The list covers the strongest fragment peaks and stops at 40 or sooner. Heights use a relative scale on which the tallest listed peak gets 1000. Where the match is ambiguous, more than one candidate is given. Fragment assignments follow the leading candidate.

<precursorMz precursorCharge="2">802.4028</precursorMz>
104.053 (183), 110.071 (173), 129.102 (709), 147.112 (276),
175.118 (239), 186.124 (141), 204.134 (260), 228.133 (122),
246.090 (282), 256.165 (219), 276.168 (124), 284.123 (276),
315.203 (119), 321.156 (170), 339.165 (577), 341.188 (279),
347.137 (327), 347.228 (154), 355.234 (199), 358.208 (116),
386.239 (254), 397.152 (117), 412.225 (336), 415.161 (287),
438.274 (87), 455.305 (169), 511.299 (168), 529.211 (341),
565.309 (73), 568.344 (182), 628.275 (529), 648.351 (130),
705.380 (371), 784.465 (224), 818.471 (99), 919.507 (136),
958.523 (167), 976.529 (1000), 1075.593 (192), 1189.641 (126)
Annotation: 976.529 y10; 129.102 y1-H2O; 628.275 b6; 705.380 y7; 529.211 b5; 412.225 y4; 347.137 TMN internal; 415.161 b4; 246.090 MN internal; 341.188 y3; 147.112 y1; 284.123 b3; 204.134 y2; 1075.593 y11; 104.053 immonium M; 110.071 immonium H; 511.299 y5; 958.523 y10-H2O; 186.124 y2-H2O; 919.507 y9; 648.351 y6; 1189.641 y12; 397.152 b4-H2O; 818.471 y8
Sequences that fit:
1. [-17.0265]-QATMNVGTIGHVAHGK [0.99]
Chemical formula: C68H110N22O21S | Calculated mass: 1602.7937 Da | Mass error: -1.6 ppm | Matched intensity: 70% | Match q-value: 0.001 | Observed mass: 1602.791 Da

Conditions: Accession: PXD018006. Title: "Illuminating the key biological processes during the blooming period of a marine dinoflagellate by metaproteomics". The sample analysed here came from Prorocentrum donghaiense. The sample: material: cells (field phytoplankton); setting: coastal sea, dinoflagellate bloom area; extract: tryptic peptides, high-pH reversed-phase fraction. Proteolytic enzyme: trypsin. Which instrument and fragmentation? Q Exactive HF and HCD.